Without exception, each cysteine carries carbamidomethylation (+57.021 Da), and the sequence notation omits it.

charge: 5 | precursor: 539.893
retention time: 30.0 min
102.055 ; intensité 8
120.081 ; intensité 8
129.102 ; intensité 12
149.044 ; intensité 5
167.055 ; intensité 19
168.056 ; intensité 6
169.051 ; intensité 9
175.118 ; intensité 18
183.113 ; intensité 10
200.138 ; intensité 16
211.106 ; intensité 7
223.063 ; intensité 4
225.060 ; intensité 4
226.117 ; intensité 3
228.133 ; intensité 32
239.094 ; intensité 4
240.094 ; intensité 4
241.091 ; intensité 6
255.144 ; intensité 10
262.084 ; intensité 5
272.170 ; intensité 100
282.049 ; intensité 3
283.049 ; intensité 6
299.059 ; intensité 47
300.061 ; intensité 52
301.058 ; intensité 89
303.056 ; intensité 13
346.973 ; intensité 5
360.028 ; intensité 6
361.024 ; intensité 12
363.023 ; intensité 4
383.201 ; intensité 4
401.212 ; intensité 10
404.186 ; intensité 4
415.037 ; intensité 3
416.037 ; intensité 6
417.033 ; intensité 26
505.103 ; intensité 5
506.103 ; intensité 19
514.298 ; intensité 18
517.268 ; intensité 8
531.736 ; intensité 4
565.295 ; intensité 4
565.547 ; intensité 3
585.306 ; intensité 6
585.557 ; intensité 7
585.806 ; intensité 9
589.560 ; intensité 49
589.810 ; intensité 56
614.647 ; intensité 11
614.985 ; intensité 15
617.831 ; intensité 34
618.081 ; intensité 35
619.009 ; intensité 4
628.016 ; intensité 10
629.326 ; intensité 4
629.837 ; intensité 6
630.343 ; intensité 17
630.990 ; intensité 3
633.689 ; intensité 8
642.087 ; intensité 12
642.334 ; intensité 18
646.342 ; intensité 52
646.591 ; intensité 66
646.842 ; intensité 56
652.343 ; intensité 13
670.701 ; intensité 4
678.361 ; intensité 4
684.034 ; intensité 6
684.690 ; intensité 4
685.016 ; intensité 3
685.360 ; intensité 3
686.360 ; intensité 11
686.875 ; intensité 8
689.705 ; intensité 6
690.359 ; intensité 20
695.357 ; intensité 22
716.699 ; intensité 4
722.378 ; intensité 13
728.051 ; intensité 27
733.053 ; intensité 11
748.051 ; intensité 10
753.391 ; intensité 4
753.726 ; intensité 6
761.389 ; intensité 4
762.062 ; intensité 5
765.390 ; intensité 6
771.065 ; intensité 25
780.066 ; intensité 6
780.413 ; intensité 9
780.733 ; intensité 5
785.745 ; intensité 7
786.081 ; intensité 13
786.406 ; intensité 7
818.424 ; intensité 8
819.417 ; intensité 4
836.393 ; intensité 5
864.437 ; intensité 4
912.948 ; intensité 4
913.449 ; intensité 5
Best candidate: INIPPQRGPRPIREAGEQGDIEPR (probable, 90%)
Modified residues: none; Formula: C115H191N39O36; Monoisotopic mass: 2694.4314 Da; Intensity explained: 22%; Cleavages seen: 11 of 23; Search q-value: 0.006; Protein match: Ras GTPase-activating protein-binding protein 1 (G3BP1, Q13283); Position in protein: 308-331; Species: Homo sapiens; Residues the ladder does not order: I1-N2, P5-Q6, R7-E17
Explained peaks: E immonium = 102.055 | y1 = 175.118 | a2 = 200.138 | b2-NH3 = 211.106 | b2 = 228.133 | y2-NH3 = 255.144 | y2 = 272.170 | y3-H2O = 383.201 | y3 = 401.212 | y4 = 514.298 | b17^3 = 628.016 | y5 = 629.326 | b18^3 = 670.701 | y18^3 = 678.361 | b19^3 = 689.705 | b20^3 = 728.051 | y20^3 = 753.391 | y20^3 M+1 = 753.726 | y21^3 = 785.745 | y21^3 M+1 = 786.081

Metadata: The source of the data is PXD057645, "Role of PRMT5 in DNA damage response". The sample was sourced from Homo sapiens. Conditions of this sample: treatment: untreated. Peptides were produced with trypsin as the protease. Fragmentation by HCD; spectra measured on Orbitrap Exploris 240.